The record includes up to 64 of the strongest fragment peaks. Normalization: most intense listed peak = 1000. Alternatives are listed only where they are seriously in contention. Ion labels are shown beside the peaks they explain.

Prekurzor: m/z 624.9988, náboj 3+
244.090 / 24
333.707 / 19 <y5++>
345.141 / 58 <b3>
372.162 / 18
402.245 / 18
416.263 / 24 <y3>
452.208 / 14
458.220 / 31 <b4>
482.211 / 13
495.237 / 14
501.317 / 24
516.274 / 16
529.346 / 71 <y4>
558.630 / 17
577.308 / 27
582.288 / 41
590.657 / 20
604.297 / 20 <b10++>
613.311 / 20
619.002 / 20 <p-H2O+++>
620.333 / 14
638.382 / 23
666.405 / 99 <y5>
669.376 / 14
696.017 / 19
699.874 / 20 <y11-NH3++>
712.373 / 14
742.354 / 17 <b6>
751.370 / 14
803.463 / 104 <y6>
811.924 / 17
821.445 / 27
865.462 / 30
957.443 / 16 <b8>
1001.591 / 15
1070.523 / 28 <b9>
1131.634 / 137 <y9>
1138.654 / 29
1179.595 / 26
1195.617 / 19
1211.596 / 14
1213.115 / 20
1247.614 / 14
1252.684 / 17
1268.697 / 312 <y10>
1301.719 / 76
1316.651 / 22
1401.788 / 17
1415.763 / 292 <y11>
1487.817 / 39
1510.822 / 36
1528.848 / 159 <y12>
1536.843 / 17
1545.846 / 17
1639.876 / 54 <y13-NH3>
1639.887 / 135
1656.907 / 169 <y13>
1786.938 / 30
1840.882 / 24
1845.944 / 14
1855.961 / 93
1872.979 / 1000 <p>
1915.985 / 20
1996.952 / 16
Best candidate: SEQLFHSQIHHLQIR 0.99
PTMs: none
Molecular formula: C83H129N27O23
Calculated mass: 1871.9755 Da
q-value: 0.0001
Source protein: UDP-N-acetylglucosamine transferase subunit ALG13 (Alg13, Q9D8C3)
Neutral mass: 1871.975 Da
Specificity: one end was not made by the enzyme
Stretches of unproven order: S1-E2, S7-Q8, Q13-R15

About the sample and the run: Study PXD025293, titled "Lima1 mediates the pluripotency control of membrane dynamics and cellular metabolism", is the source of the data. This one is from Mus musculus. Sample conditions: treatment: proximity-dependent biotinylation of Lima1 interactors; extract: anti-biotin antibody enrichment of biotinylated peptides. Peptides were generated by digestion with trypsin. These spectra were measured on timsTOF Pro. Fragments with a clear isotope pattern were recalculated as singly charged ions.